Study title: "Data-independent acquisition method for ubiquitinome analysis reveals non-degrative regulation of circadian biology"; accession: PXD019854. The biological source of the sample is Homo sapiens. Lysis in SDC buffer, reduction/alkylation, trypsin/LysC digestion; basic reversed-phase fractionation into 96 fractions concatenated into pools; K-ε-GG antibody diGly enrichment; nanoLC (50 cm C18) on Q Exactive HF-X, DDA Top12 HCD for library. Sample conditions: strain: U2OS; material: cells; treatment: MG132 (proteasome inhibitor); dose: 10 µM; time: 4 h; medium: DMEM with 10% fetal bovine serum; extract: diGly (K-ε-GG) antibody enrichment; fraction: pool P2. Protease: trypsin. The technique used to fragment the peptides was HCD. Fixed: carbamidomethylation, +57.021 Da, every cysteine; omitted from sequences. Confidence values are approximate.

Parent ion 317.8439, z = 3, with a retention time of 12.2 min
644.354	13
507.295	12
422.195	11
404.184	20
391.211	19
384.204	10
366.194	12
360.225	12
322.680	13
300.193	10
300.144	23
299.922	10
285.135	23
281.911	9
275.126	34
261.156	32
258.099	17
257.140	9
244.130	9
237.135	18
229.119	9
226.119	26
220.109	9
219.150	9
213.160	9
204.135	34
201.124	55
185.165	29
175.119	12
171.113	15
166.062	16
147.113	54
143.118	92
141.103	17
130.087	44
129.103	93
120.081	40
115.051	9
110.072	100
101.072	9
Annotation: {"110.072": "immonium H", "129.103": "y(1)-H2O", "143.118": "a(2)", "147.113": "y(1)", "130.087": "y(1)-NH3", "120.081": "immonium F", "275.126": "internal-HH", "261.156": "y(2)", "285.135": "internal-HF", "391.211": "y(6)²⁺", "237.135": "internal-VH", "171.113": "b(2)", "644.354": "y(5)", "322.680": "y(5)²⁺", "360.225": "y(3)", "507.295": "y(4)", "422.195": "internal-HHF", "384.204": "internal-HFV", "244.130": "y(2)-NH3", "257.140": "internal-HF-CO"}
Sequence: AVHHFVNK
Probability correct: 0.99
Formula: C44H66N14O10; Theoretical neutral mass: 950.5086 Da; Error: +1.3 ppm; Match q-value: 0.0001; Protein match: Pseudouridylate synthase PUS7L (PUS7L, Q9H0K6); Residues whose order the peaks leave open: A1-V2